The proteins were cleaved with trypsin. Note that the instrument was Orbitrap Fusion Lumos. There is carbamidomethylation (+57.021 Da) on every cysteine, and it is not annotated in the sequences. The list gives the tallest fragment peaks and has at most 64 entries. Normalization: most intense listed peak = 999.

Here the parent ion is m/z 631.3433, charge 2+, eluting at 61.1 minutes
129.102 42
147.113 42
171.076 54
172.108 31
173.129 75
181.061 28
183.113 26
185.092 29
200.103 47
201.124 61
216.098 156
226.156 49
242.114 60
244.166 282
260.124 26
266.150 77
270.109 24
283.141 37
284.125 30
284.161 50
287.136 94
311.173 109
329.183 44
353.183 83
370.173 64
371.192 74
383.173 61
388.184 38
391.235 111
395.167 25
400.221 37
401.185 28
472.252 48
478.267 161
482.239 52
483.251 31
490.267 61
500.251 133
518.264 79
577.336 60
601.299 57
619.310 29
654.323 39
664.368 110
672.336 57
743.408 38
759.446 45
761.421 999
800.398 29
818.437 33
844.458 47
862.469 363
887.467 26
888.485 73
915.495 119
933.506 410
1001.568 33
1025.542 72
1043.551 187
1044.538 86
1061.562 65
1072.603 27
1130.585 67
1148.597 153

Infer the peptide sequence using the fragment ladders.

The precursor appears at m/z 631.3433 with charge 2+; its neutral mass is 1260.672 Da.

y ions in order from the C-terminus, measured from water plus a proton (19.018):
y1 147.113: +128.095 = K
y2 244.166: +97.053 = P
y3 391.235: +147.069 = F
y4 478.267: +87.032 = S
y5 577.336: +99.069 = V
y6 664.368: +87.032 = S
y7 761.421: +97.053 = P
y8 862.469: +101.048 = T
y9 933.506: +71.037 = A
y10 1061.562: +128.056 = Q
y11 1148.597: +87.035 = S
Subtract the last y ion from the whole peptide (MH+): 113.08 = L/I

b ladder as read from the N-terminus, with a proton (1.007) as the base:
b2 201.124: +200.117 = tentatively L/I + S, or T + V, order unknown
b3 329.183: +128.059 = Q
b4 400.221: +71.038 = A

Assigned peptide ISQATPSVSFPK, theoretical mass 1260.671 Da. Note that the steps do not separate L from I.

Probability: 0.99
What each peak is: 129.102 [y(1)-H2O]; 147.113 [y(1)]; 172.108 [int(QA-CO)]; 173.129 [a(2)]; 183.113 [b(2)-H2O]; 185.092 [int(PS)]; 200.103 [int(QA)]; 201.124 [b(2)]; 216.098 [int(SQ)]; 226.156 [y(2)-H2O]; 244.166 [y(2)]; 266.150 [int(PSV-H2O)]; 284.161 [int(PSV)]; 287.136 [int(SQA)]; 311.173 [b(3)-H2O]; 329.183 [b(3)]; 371.192 [int(PSVS)]; 388.184 [int(SQAT)]; 391.235 [y(3)]; 400.221 [b(4)]; 478.267 [y(4)]; 518.264 [int(PSVSF)]; 577.336 [y(5)]; 664.368 [y(6)]; 743.408 [y(7)-H2O]; 761.421 [y(7)]; 844.458 [y(8)-H2O]; 862.469 [y(8)]; 915.495 [y(9)-H2O]; 933.506 [y(9)]; 1043.551 [y(10)-H2O]; 1044.538 [y(10)-NH3]; 1061.562 [y(10)]; 1130.585 [y(11)-H2O]; 1148.597 [y(11)]